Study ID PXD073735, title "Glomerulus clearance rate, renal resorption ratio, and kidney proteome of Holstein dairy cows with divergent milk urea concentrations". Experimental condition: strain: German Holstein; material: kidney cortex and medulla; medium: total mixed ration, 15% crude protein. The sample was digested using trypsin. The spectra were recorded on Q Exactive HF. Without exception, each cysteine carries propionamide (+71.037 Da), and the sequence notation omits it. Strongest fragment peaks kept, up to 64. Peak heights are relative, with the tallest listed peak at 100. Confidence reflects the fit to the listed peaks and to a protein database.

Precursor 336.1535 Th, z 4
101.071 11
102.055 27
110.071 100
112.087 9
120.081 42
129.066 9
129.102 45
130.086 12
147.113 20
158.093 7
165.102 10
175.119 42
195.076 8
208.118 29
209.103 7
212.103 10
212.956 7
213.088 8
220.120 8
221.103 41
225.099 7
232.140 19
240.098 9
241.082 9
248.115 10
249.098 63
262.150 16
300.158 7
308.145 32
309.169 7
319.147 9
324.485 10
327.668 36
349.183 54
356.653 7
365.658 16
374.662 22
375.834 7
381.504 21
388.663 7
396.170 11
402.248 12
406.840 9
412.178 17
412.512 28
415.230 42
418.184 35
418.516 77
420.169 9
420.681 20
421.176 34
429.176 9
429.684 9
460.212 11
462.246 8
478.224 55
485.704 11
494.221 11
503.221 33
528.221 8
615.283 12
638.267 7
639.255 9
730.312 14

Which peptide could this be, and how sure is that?
AQHFQDHESSR
Assignment confidence: 99%

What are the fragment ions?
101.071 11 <imm(Q)>
102.055 27 <imm(E)>
110.071 100 <imm(H)>
112.087 9 <imm(R-17)>
120.081 42 <imm(F)>
129.066 9 <unknown>
129.102 45 <unknown>
130.086 12 <unknown>
147.113 20 <unknown>
158.093 7 <y(1)-17>
165.102 10 <unknown>
175.119 42 <y(1)>
195.076 8 <unknown>
208.118 29 <unknown>
209.103 7 <unknown>
212.103 10 <unknown>
212.956 7 <unknown>
213.088 8 <unknown>
220.120 8 <unknown>
221.103 41 <unknown>
225.099 7 <unknown>
232.140 19 <unknown>
240.098 9 <unknown>
241.082 9 <unknown>
248.115 10 <unknown>
249.098 63 <unknown>
262.150 16 <y(2)>
300.158 7 <unknown>
308.145 32 <y(5)^2>
309.169 7 <a(3)>
319.147 9 <b(3)-18>
324.485 10 <unknown>
327.668 36 <unknown>
349.183 54 <y(3)>
356.653 7 <y(6)-18^2>
365.658 16 <y(6)^2>
374.662 22 <unknown>
375.834 7 <unknown>
381.504 21 <y(9)^3>
388.663 7 <unknown>
396.170 11 <unknown>
402.248 12 <unknown>
406.840 9 <unknown>
412.178 17 <unknown>
412.512 28 <unknown>
415.230 42 <unknown>
418.184 35 <unknown>
418.516 77 <unknown>
420.169 9 <unknown>
420.681 20 <y(7)-18^2>
421.176 34 <y(7)-17^2>
429.176 9 <unknown>
429.684 9 <y(7)^2>
460.212 11 <y(4)-18>
462.246 8 <unknown>
478.224 55 <y(4)>
485.704 11 <unknown>
494.221 11 <y(8)-18^2>
503.221 33 <y(8)^2>
528.221 8 <int HFQD>
615.283 12 <y(5)>
638.267 7 <unknown>
639.255 9 <unknown>
730.312 14 <y(6)>

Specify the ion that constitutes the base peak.
The peak at m/z 110.071 comes from imm(H), that is, the immonium ion of histidine.

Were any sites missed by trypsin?
Zero missed sites.

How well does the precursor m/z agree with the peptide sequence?
Expected m/z 336.1537; deviation -0.7 ppm.

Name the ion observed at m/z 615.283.
The ion y(5) accounts for m/z 615.283: the last 5 residues (HESSR), charge 1+.